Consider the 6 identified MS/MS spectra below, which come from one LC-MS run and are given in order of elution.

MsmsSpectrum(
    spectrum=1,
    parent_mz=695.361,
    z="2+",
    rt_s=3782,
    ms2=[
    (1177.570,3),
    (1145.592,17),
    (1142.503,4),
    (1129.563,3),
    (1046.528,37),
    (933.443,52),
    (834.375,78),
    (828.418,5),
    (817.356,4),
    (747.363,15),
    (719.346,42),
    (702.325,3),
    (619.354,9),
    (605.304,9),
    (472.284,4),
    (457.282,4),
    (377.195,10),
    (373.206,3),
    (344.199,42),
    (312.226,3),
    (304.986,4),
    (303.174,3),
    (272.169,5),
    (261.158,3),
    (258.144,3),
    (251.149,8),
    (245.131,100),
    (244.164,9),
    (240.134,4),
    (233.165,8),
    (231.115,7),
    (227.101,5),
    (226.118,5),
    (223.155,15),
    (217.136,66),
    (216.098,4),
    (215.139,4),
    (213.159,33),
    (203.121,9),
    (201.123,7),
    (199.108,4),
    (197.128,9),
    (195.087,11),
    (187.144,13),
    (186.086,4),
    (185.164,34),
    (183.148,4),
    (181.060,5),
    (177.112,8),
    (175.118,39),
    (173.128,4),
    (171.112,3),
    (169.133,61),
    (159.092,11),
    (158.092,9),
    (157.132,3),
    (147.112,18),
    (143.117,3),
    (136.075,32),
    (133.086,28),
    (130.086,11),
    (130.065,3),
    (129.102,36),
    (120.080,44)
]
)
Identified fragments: 158.092 y1-NH3, 175.118 y1, 185.164 internal VL-CO, 203.121 internal MV-CO, 213.159 internal VL, 217.136 a2, 231.115 internal MV, 245.131 b2, 312.226 internal VLV, 344.199 b3, 377.195 y3, 457.282 b4, 605.304 y5, 702.325 y6-NH3, 719.346 y6, 834.375 y7, 933.443 y8, 1046.528 y9, 1145.592 y10
First choice: LMVLVN(+0.98)NVEMAR 0.99

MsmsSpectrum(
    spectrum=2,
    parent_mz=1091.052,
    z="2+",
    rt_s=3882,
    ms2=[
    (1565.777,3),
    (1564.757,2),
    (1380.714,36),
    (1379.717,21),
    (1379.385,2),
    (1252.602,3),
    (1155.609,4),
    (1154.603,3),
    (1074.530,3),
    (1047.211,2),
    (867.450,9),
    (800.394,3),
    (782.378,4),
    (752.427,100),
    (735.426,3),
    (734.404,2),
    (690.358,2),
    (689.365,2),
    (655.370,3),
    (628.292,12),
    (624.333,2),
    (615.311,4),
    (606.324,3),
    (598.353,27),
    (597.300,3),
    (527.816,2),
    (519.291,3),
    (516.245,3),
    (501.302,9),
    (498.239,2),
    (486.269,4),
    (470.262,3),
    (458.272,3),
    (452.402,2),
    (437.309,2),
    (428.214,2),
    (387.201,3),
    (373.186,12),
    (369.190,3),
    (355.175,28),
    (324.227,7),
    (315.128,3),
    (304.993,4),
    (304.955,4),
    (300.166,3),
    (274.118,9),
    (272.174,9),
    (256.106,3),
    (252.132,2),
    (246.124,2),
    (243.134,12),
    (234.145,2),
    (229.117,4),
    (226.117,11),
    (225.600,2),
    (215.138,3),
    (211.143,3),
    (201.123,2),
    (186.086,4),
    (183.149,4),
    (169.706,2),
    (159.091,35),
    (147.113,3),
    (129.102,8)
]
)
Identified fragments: 129.102 y1-H2O, 147.113 y1, 159.091 imm. W, 186.086 internal GQ, 201.123 internal TV, 215.138 internal LE-CO, 226.117 internal QP, 234.145 y2, 243.134 internal LE, 246.124 internal SW-CO, 252.132 internal PGP, 256.106 internal SW-H2O, 274.118 internal SW, 315.128 internal EGQ, 355.175 b3-H2O, 369.190 internal SWL-H2O, 373.186 b3, 387.201 internal SWL, 428.214 internal LEGQ, 458.272 a4, 486.269 b4, 501.302 y5, 516.245 internal SWLE, 519.291 internal PGPPGL, 597.300 b5-H2O, 598.353 y6, 615.311 b5, 628.292 internal PQSTVD, 655.370 y7, 690.358 y14²⁺, 752.427 y8, 782.378 b7-H2O, 800.394 b7, 867.450 y9, 1154.603 y12, 1155.609 y12 M+1, 1379.717 y14, 1380.714 y14 M+1
First choice: VSWLEGQPQSTVDPGPPGLSK picked at isotope +2 0.99

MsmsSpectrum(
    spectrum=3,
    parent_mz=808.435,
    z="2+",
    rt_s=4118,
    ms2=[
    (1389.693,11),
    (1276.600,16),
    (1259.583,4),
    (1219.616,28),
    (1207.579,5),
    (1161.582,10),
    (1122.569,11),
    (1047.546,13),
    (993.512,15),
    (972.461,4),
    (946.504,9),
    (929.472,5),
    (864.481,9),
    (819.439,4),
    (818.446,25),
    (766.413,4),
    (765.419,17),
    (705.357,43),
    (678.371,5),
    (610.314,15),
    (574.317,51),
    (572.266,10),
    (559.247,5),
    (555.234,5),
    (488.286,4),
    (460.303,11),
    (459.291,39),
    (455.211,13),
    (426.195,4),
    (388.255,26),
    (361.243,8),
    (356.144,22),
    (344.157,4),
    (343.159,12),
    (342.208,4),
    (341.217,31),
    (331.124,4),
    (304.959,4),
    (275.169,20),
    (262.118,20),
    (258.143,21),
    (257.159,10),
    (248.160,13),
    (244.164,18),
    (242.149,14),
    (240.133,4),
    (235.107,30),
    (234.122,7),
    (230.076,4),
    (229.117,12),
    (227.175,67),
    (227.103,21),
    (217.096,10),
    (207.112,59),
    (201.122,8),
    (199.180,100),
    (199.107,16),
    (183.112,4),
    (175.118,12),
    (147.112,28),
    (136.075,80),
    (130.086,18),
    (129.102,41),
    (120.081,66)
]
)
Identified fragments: 129.102 y1-H2O, 130.086 y1-NH3, 147.112 y1, 199.180 a2, 201.122 internal LD-CO, 227.175 b2, 229.117 internal LD, 230.076 internal DN, 242.149 internal QI, 257.159 y2-H2O, 258.143 y2-NH3, 275.169 y2, 331.124 internal DNT, 343.159 internal LDN, 344.157 internal NTQ, 388.255 y3, 459.291 y4, 574.317 y5, 705.357 y6, 818.446 y7, 929.472 y8-NH3, 946.504 y8, 1047.546 y9, 1161.582 y10, 1259.583 y11-NH3, 1276.600 y11, 1389.693 y12
First choice: LLLDNTQIMN(+0.98)ALQK 0.99

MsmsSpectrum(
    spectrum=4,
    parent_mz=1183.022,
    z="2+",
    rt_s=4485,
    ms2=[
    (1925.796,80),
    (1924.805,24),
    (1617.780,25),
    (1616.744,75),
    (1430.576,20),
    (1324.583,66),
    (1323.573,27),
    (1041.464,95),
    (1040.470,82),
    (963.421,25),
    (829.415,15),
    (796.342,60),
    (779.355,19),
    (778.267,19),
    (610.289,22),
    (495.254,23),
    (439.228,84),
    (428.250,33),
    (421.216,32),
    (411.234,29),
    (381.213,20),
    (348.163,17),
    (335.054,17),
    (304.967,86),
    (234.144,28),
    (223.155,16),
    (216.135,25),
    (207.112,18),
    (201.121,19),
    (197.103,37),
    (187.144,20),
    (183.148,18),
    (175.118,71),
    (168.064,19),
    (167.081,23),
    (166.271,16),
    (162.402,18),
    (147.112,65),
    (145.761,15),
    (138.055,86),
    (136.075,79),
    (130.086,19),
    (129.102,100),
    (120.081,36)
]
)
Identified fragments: 120.081 imm. F, 129.102 y1-H2O, 130.086 y1-NH3, 147.112 y1, 187.144 a2, 216.135 y2-H2O, 234.144 y2, 381.213 y3, 411.234 a4, 421.216 b4-H2O, 439.228 b4, 495.254 y4, 796.342 y7, 1040.470 y9, 1323.573 b12, 1324.583 b12 M+1, 1924.805 y17, 1925.796 y17 M+1
First choice: TISHPPDMSGWNPFGEDNFSK picked at isotope +2 0.90

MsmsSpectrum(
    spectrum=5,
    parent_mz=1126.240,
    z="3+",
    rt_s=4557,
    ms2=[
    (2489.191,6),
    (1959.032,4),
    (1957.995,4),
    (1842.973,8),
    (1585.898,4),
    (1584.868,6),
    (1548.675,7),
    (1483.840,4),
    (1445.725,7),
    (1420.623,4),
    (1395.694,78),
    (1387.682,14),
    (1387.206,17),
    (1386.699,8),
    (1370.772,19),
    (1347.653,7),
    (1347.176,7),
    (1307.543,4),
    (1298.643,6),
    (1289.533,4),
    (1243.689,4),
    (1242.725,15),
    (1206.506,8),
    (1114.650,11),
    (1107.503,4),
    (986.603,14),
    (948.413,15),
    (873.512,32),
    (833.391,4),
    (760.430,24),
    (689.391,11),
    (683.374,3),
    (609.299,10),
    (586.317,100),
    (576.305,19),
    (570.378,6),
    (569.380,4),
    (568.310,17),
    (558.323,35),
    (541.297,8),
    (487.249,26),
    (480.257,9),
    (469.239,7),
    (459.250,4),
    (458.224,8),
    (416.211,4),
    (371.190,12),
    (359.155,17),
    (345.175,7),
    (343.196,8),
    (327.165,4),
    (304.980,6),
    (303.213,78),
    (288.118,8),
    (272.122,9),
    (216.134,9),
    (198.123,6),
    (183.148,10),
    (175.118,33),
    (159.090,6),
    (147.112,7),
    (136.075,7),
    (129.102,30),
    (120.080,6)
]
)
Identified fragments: 159.090 imm. W, 175.118 y1, 198.123 b2-H2O, 216.134 b2, 272.122 internal EAA, 288.118 internal SEA, 303.213 y2, 327.165 b3-H2O, 343.196 internal TIQ, 345.175 b3, 359.155 internal SEAA, 371.190 internal EAAV, 416.211 b4, 469.239 b5-H2O, 480.257 internal VPPW, 487.249 b5, 558.323 a6, 568.310 b6-H2O, 576.305 y5, 586.317 b6, 609.299 internal PPWVE, 683.374 b7, 689.391 y6, 760.430 y7, 873.512 y8, 986.603 y9, 1114.650 y10, 1242.725 y11, 1298.643 y22²⁺, 1347.176 y23²⁺, 1370.772 y12, 1386.699 y24-H2O²⁺, 1387.206 y24-NH3²⁺, 1395.694 y24²⁺, 1483.840 y13, 1842.973 y16, 1957.995 y17
First choice: KSEAAVPPWVESHDEETIQQQILALSADKR picked at isotope +1 0.99

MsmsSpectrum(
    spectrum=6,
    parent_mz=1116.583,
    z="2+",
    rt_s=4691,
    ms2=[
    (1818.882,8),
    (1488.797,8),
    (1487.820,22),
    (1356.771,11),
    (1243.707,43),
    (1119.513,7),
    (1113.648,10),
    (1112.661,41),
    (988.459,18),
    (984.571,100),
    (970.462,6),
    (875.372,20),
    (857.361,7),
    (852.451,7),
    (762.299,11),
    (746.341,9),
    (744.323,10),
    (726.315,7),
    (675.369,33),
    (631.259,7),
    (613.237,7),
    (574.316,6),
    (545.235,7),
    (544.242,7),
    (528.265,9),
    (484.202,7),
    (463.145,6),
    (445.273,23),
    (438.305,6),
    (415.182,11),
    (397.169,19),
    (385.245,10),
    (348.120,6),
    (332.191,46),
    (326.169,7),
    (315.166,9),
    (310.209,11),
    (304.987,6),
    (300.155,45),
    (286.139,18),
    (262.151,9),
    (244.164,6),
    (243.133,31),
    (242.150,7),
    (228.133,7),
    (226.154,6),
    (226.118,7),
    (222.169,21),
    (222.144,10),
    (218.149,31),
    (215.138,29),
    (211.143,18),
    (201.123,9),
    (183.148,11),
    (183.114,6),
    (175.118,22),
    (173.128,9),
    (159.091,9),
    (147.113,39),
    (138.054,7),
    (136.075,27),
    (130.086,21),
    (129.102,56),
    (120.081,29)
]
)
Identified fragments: 129.102 y1-H2O, 130.086 y1-NH3, 147.113 y1, 183.148 internal PL-CO, 201.123 y2-NH3, 211.143 internal PL, 215.138 a2, 218.149 y2, 226.154 internal KP, 228.133 internal IN, 243.133 b2, 286.139 internal GLD, 300.155 b3, 310.209 internal PLV, 315.166 y3-NH3, 332.191 y3, 348.120 internal SEM, 415.182 internal EGLD, 438.305 internal KPLV, 445.273 y4, 463.145 internal DSEM, 528.265 b5, 574.316 y5, 675.369 y6, 852.451 y15²⁺, 857.361 b8-H2O, 875.372 b8, 970.462 b9-H2O, 984.571 y9, 988.459 b9, 1112.661 y10, 1119.513 b10, 1243.707 y11, 1356.771 y12, 1487.820 y13
First choice: IEGLDSEMIMKPLVTEINAK picked at isotope +1 0.99

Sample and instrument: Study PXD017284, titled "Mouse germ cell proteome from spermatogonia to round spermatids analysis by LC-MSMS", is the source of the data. The material is from Mus musculus. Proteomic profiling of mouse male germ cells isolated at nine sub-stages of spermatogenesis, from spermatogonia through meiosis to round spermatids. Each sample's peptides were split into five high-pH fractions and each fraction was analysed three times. Proteins were subjected to digestion with trypsin. Acquisition details: instrument Q Exactive HF, fragmentation HCD.